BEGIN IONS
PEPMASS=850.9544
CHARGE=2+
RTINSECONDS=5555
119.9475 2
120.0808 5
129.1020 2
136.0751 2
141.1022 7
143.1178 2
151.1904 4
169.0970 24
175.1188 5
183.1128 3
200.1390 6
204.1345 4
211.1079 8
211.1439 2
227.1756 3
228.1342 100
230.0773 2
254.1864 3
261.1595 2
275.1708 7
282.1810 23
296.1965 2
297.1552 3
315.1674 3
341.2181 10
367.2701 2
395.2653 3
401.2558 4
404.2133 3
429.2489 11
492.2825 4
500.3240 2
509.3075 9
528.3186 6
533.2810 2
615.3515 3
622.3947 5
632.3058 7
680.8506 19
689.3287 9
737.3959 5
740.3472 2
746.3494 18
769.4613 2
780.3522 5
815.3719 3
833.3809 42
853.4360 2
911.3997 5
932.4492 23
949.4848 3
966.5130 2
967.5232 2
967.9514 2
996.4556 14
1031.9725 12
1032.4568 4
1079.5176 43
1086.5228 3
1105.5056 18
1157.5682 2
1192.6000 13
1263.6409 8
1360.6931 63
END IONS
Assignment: LNIPAIFVSGGPMEAGK
Confidence: 99%
Other contenders: none found
Calculated monoisotopic mass: 1699.8967 Da
Intensity explained: 80%
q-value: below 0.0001
Organism: Paracoccus denitrificans
Order taken from the database: L1-N2, P12-M13, G16-K17
Identified fragments: imm(F) (120.0808) | y1-H2O (129.1020) | int PA-CO (141.1022) | int PA (169.0970) | a2 (200.1390) | y2 (204.1345) | b2-NH3 (211.1079) | int IP (211.1439) | b2 (228.1342) | int IF (261.1595) | y3 (275.1708) | int IPA (282.1810) | b3 (341.2181) | int IPAI (395.2653) | y4 (404.2133) | int PAIF (429.2489) | b5-NH3 (492.2825) | b5 (509.3075) | int PAIFV (528.3186) | int PAIFVS (615.3515) | b6 (622.3947) | y6 (632.3058) | y14 2+ (680.8506) | y7 (689.3287) | y15 2+ (737.3959) | y8 (746.3494) | b7 (769.4613) | y9-H2O (815.3719) | y9 (833.3809) | y10 (932.4492) | y11 (1079.5176) | y12 (1192.6000) | y13 (1263.6409) | y14 (1360.6931)

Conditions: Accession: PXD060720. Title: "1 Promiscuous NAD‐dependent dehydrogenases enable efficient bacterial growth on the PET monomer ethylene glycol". Species: Paracoccus denitrificans SD1. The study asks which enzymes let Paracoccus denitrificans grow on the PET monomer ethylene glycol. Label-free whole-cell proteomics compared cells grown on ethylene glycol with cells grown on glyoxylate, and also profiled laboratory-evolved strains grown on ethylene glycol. Sample conditions: material: cells. The proteins had been digested by trypsin. Spectra were acquired by HCD fragmentation; the instrument was Orbitrap Exploris 480.